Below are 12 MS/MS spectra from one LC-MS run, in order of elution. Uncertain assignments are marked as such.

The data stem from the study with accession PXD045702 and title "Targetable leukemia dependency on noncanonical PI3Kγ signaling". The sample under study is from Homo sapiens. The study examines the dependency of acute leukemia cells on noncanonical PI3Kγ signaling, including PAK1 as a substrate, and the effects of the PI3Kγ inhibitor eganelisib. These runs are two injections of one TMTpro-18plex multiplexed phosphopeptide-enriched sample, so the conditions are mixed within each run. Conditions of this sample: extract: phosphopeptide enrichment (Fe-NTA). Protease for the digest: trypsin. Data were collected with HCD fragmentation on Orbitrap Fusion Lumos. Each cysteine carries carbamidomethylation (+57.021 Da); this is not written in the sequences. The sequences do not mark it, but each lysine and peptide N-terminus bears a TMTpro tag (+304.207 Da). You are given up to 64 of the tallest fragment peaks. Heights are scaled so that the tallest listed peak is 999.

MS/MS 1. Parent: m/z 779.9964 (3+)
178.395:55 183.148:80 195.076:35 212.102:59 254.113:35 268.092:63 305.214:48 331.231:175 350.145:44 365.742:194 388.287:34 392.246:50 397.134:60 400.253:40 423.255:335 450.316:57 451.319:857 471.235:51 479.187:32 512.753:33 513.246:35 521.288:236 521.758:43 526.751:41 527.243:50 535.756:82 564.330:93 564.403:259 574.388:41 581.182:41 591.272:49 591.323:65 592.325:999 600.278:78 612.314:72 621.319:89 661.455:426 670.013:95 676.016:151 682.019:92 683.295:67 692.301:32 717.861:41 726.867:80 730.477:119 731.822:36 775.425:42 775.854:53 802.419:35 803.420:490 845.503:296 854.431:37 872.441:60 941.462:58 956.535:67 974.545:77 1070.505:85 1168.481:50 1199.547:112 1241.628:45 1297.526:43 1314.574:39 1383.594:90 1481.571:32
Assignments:
212.102	internal-PN
305.214	cleaved tag
331.231	y3^2
365.742	y4-H3PO4^2
392.246	b1
423.255	y5-H3PO4^2
451.319	y1
521.288	b2
564.330	a3
564.403	y2
592.325	b3
661.455	y3
730.477	y4-H3PO4
775.425	a5
803.420	b5
845.503	y5-H3PO4
872.441	b6-H3PO4
974.545	y6-H3PO4
1168.481	b8-H3PO4
1297.526	b9-H3PO4
Peptide matches:
- SEAPNS(+79.97)S(+79.97)EEDS(+79.97)PIK, probability 0.98
Modified residues: phosphorylation on S6, phosphorylation on S7 and phosphorylation on S11 | Intensity explained: 66% | Bonds covered: 7 of 13

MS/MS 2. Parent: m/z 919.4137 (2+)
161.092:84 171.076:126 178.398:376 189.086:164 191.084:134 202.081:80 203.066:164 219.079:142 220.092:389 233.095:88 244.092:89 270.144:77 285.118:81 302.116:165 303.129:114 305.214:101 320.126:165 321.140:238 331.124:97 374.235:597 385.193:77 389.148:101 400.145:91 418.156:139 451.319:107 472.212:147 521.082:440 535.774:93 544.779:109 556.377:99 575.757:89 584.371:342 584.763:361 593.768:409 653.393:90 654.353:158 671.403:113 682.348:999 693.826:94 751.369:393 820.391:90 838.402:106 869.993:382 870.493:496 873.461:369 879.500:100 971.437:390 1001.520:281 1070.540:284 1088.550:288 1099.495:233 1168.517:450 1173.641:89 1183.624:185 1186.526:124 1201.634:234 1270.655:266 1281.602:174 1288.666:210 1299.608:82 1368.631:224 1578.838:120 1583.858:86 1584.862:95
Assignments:
161.092	internal-TS-CO
171.076	internal-TS-H2O
189.086	internal-TS
191.084	internal-SM-CO
202.081	y2-H2O
203.066	y2-NH3
219.079	internal-SM
220.092	y2
233.095	internal-MT
244.092	internal-DQ
302.116	internal-SMT-H2O
303.129	y3-H2O
305.214	cleaved tag
320.126	internal-SMT
321.140	y3
331.124	internal-SDQ
418.156	internal-SSDQ
472.212	b1
584.371	b3-H3PO4
654.353	a3
671.403	b4-H3PO4
682.348	b3
751.369	b4-H2O
838.402	b5-H2O
873.461	b6-H3PO4
971.437	b6
1001.520	b7-H3PO4
1088.550	b8-H3PO4
1099.495	b7
1168.517	b8-H2O
1186.526	b8
1201.634	b9-H3PO4
1281.602	b9-H2O
1288.666	b10-H3PO4
1299.608	b9
1368.631	b10-H2O
Peptide matches:
- S(+79.97)PISSDQSLSMTSN, probability 0.99
Modified residues: phosphorylation on S1 | Intensity explained: 59% | Bonds covered: 8 of 13

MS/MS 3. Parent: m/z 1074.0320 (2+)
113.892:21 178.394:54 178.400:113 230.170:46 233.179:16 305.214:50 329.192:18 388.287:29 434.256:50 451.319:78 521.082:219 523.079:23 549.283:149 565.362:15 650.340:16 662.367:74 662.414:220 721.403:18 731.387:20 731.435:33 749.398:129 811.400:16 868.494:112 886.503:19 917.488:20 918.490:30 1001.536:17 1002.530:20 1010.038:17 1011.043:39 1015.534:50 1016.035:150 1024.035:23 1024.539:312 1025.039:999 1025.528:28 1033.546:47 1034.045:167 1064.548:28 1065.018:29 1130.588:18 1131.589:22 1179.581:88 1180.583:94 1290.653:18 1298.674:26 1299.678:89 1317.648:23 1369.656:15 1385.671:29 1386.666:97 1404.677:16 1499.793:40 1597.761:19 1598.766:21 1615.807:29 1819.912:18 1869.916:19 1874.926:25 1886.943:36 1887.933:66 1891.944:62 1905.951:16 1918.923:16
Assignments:
305.214	cleaved tag
434.256	b1
451.319	y1
549.283	b2
565.362	y2
662.367	b3
662.414	y3
721.403	a4
731.387	b4-H2O
731.435	y4-H3PO4
749.398	b4
811.400	y4-H2O
868.494	y5-H3PO4
917.488	b6
918.490	b6 iso1
1024.035	p-H3PO4^2
1024.539	p-H3PO4^2 iso1
1025.039	p-H3PO4^2 iso2
1064.548	b7
1130.588	y7-H3PO4
1131.589	y7-H3PO4 iso1
1179.581	b8
1180.583	b8 iso1
1298.674	y9-H3PO4
1299.678	y9-H3PO4 iso1
1385.671	b10-H3PO4
1386.666	b10-H3PO4 iso1
Peptide matches:
- EDLSPAFDHS(+79.97)PNK isolated at M+2, probability 0.99
Modified residues: phosphorylation on S10 | Intensity explained: 64% | Bonds covered: 10 of 12

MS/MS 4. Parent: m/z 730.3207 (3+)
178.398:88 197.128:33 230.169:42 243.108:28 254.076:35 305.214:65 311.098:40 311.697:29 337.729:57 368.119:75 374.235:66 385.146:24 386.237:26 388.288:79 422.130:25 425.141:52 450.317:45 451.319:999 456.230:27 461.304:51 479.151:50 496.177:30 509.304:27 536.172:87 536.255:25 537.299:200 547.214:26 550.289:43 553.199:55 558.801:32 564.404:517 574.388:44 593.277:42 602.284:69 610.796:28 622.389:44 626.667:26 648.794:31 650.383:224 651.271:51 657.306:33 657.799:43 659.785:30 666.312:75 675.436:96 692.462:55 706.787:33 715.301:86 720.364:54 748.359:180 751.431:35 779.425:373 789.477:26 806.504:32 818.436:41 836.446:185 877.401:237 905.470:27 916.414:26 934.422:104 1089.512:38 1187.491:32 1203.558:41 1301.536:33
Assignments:
243.108	internal-NQ
305.214	cleaved tag
451.319	y1
536.255	y6-NH3^2
537.299	b2-H3PO4
564.404	y2
650.383	b3-H3PO4
675.436	y3-NH3
692.462	y3
720.364	a3
748.359	b3
779.425	b4-H3PO4
789.477	y4-NH3
806.504	y4
836.446	b5-H3PO4
877.401	b4
916.414	b5-H2O
934.422	b5
Peptide matches:
- S(+79.97)YLEGS(+79.97)S(+79.97)DNQLK, probability 0.99
Modified residues: phosphorylation on S1, phosphorylation on S6 and phosphorylation on S7 | Intensity explained: 63% | Bonds covered: 7 of 11

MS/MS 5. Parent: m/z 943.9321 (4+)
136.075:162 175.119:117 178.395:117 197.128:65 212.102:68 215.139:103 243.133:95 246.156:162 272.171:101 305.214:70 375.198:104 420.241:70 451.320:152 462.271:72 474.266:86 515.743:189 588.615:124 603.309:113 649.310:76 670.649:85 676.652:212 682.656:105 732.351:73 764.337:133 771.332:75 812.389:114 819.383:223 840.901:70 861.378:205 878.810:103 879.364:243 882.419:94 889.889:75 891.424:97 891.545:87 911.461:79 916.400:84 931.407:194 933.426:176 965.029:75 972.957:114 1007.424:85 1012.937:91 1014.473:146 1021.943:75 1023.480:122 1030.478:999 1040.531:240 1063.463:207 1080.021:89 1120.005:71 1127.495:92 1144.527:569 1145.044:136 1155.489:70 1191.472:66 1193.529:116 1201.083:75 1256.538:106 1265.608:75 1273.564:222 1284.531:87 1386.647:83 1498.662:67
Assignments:
136.075	imm(Y)
175.119	y1
197.128	internal-TI-H2O
212.102	internal-NP
215.139	internal-TI
243.133	internal-IE
246.156	y2
305.214	cleaved tag
375.198	y3
420.241	b1
474.266	y4
515.743	y9^2
603.309	y5
649.310	b3
732.351	y6
764.337	b4
812.389	b9-H3PO4^2
819.383	y7
840.901	b10-H3PO4^2
861.378	b9^2
879.364	b5
889.889	b10^2
891.424	b11-H3PO4^2
916.400	y8-NH3
931.407	b11-H2O^2
933.426	y8
972.957	b12-H3PO4^2
1007.424	b6
1012.937	b12-H2O^2
1021.943	b12^2
1023.480	b13-H3PO4^2
1030.478	y9
1063.463	b13-H2O^2
1080.021	b14-H3PO4^2
1120.005	b14-H2O^2
1127.495	y10-NH3
1144.527	y10
1191.472	b8-H3PO4
1193.529	b15^2
1201.083	b16-H3PO4^2
1256.538	y11-NH3
1265.608	b17-H3PO4^2
1273.564	y11
1386.647	y12
1498.662	y13-NH3
Peptide matches:
- DNDDDQS(+79.97)DKGTYTIELENPNSEEVEAR isolated at M+1, probability 0.99
Modified residues: phosphorylation on S7 | Intensity explained: 75% | Bonds covered: 20 of 26

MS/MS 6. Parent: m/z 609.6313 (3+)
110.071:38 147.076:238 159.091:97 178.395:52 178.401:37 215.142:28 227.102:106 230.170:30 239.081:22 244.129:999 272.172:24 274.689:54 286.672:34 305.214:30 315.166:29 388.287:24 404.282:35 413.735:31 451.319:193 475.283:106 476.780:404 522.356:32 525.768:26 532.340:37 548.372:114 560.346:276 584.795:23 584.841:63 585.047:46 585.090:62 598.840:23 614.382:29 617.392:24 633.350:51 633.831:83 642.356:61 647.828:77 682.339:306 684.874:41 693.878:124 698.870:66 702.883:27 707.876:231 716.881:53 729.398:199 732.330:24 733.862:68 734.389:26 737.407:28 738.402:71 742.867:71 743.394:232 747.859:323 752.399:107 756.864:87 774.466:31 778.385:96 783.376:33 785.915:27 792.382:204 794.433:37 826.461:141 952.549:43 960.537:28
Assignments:
147.076	y1
227.102	y2-NH3
244.129	y2
305.214	cleaved tag
315.166	y3
404.282	b1
476.780	b6-H3PO4^2
525.768	b6^2
598.840	b8-H3PO4^2
642.356	b9-H3PO4^2
647.828	b8^2
682.339	b9-H2O^2
707.876	b10-H3PO4^2
743.394	b11-H3PO4^2
747.859	b10-H2O^2
756.864	b10^2
783.376	b11-H2O^2
792.382	b11^2
952.549	b6-H3PO4
Peptide matches:
- VERPPS(+79.97)PFSMAPQ, probability 0.99
Modified residues: phosphorylation on S6 | Intensity explained: 55% | Bonds covered: 6 of 12

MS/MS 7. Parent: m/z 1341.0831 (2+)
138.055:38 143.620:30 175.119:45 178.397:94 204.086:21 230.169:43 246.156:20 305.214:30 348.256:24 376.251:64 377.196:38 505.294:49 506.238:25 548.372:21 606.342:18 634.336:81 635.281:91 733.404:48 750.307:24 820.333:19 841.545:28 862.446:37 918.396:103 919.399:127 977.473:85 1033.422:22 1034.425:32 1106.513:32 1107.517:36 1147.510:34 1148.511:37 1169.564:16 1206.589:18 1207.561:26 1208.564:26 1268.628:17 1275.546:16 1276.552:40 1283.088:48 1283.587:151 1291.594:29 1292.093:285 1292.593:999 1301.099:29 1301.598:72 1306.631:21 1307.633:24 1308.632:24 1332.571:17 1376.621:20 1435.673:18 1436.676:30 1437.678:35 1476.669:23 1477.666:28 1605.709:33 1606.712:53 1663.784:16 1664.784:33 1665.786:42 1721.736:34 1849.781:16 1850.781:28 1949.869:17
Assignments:
175.119	y1
246.156	y2
305.214	cleaved tag
348.256	a1
376.251	b1
377.196	y3
505.294	b2
506.238	y4
606.342	a3
634.336	b3
635.281	y5
733.404	b4
750.307	y6
862.446	b5
918.396	y8-H3PO4
919.399	y8-H3PO4 iso1
977.473	b6
1033.422	y9-H3PO4
1034.425	y9-H3PO4 iso1
1106.513	b7
1107.517	b7 iso1
1207.561	b8
1208.564	b8 iso1
1275.546	y11-H3PO4
1276.552	y11-H3PO4 iso1
1306.631	b9
1307.633	b9 iso1
1308.632	b9 iso2
1435.673	b10
1436.676	b10 iso1
1437.678	b10 iso2
1663.784	b12
1664.784	b12 iso1
1665.786	b12 iso2
Peptide matches:
- AEEVEDETVELDVS(+79.97)DEEMAR isolated at M+2, probability 0.99
Modified residues: phosphorylation on S14 | Intensity explained: 38% | Bonds covered: 17 of 19

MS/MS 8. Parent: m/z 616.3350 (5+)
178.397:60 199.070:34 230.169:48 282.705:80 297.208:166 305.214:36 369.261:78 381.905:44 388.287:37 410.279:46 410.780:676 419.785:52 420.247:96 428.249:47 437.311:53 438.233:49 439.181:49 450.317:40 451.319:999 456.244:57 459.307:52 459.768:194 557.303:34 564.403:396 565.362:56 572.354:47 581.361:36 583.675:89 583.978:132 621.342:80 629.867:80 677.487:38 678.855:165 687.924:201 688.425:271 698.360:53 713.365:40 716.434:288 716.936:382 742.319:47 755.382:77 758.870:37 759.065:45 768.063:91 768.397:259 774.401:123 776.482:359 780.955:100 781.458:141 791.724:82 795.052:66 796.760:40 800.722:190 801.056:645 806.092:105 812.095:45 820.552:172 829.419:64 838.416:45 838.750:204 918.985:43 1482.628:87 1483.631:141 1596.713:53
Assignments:
282.705	y2^2
305.214	cleaved tag
369.261	b1^2
410.780	b2-H3PO4^2
439.181	internal-PPED
451.319	y1
459.307	b3-H3PO4^2
459.768	b2^2
564.403	y2
572.354	b5-H3PO4^2
621.342	b5^2
629.867	b6-H3PO4^2
677.487	y3
678.855	b6^2
687.924	y9^2
688.425	y9^2 iso1
698.360	internal-PFRPAE
716.434	y10^2
716.936	y10^2 iso1
758.870	b7^2
774.401	b8-H3PO4^2
780.955	y11^2
781.458	y11^2 iso1
800.722	b15^3
801.056	b15^3 iso1
820.552	b2-H3PO4
838.416	b16^3
838.750	b16^3 iso1
Peptide matches:
- KT(+79.97)PPEDCEGPFRPAEILK isolated at M+1, probability 0.99
Modified residues: phosphorylation on T2 | Intensity explained: 67% | Bonds covered: 10 of 17

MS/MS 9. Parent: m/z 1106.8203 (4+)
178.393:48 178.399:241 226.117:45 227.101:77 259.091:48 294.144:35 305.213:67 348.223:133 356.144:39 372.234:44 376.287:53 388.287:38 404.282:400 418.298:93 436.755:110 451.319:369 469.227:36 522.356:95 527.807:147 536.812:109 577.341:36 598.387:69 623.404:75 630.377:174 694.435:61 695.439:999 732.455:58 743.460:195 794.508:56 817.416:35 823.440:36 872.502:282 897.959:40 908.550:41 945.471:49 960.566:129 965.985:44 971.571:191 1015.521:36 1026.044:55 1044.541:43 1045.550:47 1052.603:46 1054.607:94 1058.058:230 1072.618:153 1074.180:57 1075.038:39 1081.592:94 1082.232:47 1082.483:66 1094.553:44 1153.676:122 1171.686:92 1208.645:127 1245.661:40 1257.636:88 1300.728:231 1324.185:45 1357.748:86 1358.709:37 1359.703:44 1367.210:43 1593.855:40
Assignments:
226.117	internal-PQ
227.101	internal-PE
305.213	cleaved tag
348.223	y3^2
376.287	a1
404.282	b1
451.319	y1
469.227	internal-PEIE
598.387	y2
630.377	b3
695.439	y3
743.460	b4
794.508	y4
872.502	b5
908.550	y5
965.985	y14^2
971.571	b6
1015.521	y15^2
1052.603	y7
1054.607	b7-H2O
1072.618	b7
1094.553	y17^2
1153.676	b8-H2O
1171.686	b8
1208.645	y20-H3PO4^2
1257.636	y20^2
1300.728	b9
1357.748	b10
1367.210	b23-H3PO4^2
1593.855	y12
Peptide matches:
- VPEIEVTVEGPNNNNPQTSAVRT(+79.97)PTQTNGSNVPFK, probability 0.75
- VPEIEVTVEGPNNNNPQTS(+79.97)AVRTPTQTNGSNVPFK, probability 0.10
Positional isomers that this scan does not fully resolve.

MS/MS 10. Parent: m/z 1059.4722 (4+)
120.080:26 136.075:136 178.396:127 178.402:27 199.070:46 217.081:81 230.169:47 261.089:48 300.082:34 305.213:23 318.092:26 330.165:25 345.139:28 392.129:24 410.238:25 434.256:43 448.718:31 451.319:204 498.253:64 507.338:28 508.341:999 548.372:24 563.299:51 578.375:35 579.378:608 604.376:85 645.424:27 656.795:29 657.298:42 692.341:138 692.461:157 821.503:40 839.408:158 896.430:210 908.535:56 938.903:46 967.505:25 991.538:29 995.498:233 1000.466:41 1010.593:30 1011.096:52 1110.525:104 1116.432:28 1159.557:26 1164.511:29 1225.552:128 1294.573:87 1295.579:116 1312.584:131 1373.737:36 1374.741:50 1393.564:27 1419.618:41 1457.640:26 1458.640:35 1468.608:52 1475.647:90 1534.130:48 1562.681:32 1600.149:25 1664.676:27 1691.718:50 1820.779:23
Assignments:
120.080	imm(F)
136.075	imm(Y)
199.070	internal-SE-H2O
217.081	internal-SE
261.089	internal-EM
300.082	internal-DDS-H2O
305.213	cleaved tag
318.092	internal-DDS
330.165	internal-SEL
345.139	internal-SEQ
392.129	internal-EMM
434.256	b1
451.319	y1
508.341	y2
563.299	b2
579.378	y3
692.341	b3
692.461	y4
821.503	y5
839.408	b4
896.430	b5
908.535	y6
967.505	a6
995.498	b6
1110.525	b7
1225.552	b8
1294.573	b9-H2O
1295.579	b9-H2O iso1
1312.584	b9
1457.640	b10-H2O
1458.640	b10-H2O iso1
1475.647	b10
1562.681	b11
1691.718	b12
Peptide matches:
- EEEFGVDDSYSEQGAQDS(+79.97)PTHLEMMESELAGK isolated at M+1, probability 0.75
- EEEFGVDDSYSEQGAQ(+0.98)DS(+79.97)PTHLEMMESELAGK, probability 0.15
- EEEFGVDDSYSEQGAQDSPT(+79.97)HLEMMESELAGK isolated at M+1, probability 0.05

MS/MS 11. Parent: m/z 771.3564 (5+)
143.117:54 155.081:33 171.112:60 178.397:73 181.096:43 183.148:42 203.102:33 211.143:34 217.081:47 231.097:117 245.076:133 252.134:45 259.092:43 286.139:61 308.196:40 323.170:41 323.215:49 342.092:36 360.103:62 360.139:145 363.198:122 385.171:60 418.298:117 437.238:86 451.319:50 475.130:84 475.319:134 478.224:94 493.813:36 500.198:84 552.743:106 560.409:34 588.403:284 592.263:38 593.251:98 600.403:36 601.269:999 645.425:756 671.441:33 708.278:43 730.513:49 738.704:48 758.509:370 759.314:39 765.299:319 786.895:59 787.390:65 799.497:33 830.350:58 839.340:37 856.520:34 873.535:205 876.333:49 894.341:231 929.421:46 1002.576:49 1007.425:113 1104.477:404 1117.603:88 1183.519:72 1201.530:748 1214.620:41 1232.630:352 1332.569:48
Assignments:
143.117	internal-GL-CO
171.112	internal-GL
183.148	internal-PL-CO
203.102	internal-TE-CO
211.143	internal-PL
217.081	internal-DT
231.097	internal-TE
245.076	internal-DE
259.092	internal-EE
286.139	internal-GID
308.196	internal-PPL
342.092	internal-DED-H2O
360.103	internal-DED
360.139	internal-TEE
363.198	y3
385.171	internal-DPTA
418.298	b1
437.238	internal-PPLE
475.130	internal-DEDD
475.319	b2
478.224	y4
500.198	internal-PTADD
552.743	y10^2
560.409	a3
588.403	b3
592.263	y11-H2O^2
593.251	y5
601.269	y11^2
645.425	b4
708.278	y6
730.513	a5
758.509	b5
765.299	y7
873.535	b6
876.333	y8-H2O
894.341	y8
1002.576	b7
1007.425	y9
1104.477	y10
1117.603	b8
1183.519	y11-H2O
1201.530	y11
1214.620	b9-H2O
1232.630	b9
1332.569	y12
Peptide matches:
- LGLGIDEDDPTADDTSAAVTEEMPPLEGDDDTSR isolated at M+1, probability 0.99
Modified residues: only the fixed ones | Intensity explained: 89% | Bonds covered: 19 of 33

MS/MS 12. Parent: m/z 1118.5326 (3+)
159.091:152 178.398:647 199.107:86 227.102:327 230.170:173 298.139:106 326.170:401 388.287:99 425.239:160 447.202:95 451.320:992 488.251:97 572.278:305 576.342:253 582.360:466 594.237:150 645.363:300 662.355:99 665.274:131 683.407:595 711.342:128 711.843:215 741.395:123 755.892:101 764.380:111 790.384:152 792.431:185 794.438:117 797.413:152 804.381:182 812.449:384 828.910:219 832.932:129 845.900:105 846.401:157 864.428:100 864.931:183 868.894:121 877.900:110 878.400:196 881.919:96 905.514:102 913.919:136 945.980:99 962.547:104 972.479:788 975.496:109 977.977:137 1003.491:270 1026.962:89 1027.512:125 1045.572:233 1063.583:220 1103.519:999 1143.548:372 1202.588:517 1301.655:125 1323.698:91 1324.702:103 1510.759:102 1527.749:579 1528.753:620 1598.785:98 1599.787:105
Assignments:
159.091	imm(W)
199.107	internal-TP
227.102	internal-PE
298.139	internal-APE
326.170	internal-PEV
425.239	internal-PEVV
447.202	internal-PYW
451.320	y1
572.278	b7-H2O^2
576.342	b2
582.360	y2
594.237	internal-PYWM(+15.99)
645.363	b3-H3PO4
662.355	b9-H3PO4^2
665.274	internal-PYWM(+15.99)A
683.407	y3
711.342	b9^2
711.843	b9^2 iso1
764.380	y10^2
792.431	b4-H3PO4
794.438	y4-H2O
804.381	b10^2
812.449	y4
828.910	b11-H3PO4^2
864.428	b12-H3PO4^2
864.931	b12-H3PO4^2 iso1
868.894	b11-H2O^2
877.900	b11^2
878.400	b11^2 iso1
905.514	b5-H3PO4
972.479	y5
975.496	a5
1003.491	b5
1063.583	b7-H3PO4
1103.519	y6
1143.548	b7-H2O
1202.588	y7
1301.655	y8
1323.698	b9-H3PO4
1324.702	b9-H3PO4 iso1
1527.749	y10
1528.753	y10 iso1
1598.785	y11
1599.787	y11 iso1
Peptide matches:
- RDS(+79.97)FIGTPYWM(+15.99)APEVVMCETMK isolated at M+1, probability 0.98
Modified residues: phosphorylation on S3 and oxidation on M11 | Intensity explained: 80% | Bonds covered: 14 of 21